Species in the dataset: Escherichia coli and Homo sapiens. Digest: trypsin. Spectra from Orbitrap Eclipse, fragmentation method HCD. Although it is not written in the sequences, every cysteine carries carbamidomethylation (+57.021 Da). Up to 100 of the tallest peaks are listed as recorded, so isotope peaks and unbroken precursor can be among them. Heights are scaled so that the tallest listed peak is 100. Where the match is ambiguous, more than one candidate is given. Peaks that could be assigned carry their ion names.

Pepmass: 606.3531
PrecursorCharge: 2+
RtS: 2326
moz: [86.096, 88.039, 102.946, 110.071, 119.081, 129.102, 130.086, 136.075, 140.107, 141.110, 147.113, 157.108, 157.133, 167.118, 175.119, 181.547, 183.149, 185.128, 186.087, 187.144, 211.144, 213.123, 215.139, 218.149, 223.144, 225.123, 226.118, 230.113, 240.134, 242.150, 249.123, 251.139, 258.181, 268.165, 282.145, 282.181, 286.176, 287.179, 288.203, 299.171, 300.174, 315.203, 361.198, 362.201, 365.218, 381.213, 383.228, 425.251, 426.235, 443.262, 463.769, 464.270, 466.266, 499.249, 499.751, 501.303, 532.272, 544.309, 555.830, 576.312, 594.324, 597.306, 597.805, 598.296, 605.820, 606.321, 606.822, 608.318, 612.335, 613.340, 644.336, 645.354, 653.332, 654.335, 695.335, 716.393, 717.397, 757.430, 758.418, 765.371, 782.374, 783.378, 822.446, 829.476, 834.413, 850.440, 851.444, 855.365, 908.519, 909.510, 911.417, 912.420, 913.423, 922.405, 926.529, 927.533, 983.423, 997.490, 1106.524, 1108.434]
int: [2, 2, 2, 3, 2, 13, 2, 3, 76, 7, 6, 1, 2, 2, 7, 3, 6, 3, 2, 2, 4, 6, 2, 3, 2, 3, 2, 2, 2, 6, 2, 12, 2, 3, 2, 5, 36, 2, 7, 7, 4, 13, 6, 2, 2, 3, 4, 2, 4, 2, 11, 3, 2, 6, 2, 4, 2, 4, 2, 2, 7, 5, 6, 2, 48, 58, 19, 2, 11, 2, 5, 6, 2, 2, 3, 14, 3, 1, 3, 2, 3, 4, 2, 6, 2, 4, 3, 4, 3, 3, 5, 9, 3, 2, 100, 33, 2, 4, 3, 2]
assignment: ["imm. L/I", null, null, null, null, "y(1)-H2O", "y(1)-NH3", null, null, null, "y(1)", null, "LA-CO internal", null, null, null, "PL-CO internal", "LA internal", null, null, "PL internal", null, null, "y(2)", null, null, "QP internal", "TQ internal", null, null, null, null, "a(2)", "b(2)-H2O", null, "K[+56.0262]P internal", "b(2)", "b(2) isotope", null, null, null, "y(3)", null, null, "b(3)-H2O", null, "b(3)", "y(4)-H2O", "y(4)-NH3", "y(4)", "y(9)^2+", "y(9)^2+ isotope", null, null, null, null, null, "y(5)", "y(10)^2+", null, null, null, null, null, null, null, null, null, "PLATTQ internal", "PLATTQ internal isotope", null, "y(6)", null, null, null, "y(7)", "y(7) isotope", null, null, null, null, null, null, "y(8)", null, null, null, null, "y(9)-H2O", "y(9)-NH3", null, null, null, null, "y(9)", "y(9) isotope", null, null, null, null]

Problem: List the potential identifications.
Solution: TK[+56.0262]PLATTQPAK (high)

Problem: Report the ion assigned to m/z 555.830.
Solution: m/z 555.830 = y(10)^2+; the last 10 residues (KPLATTQPAK), charge 2+.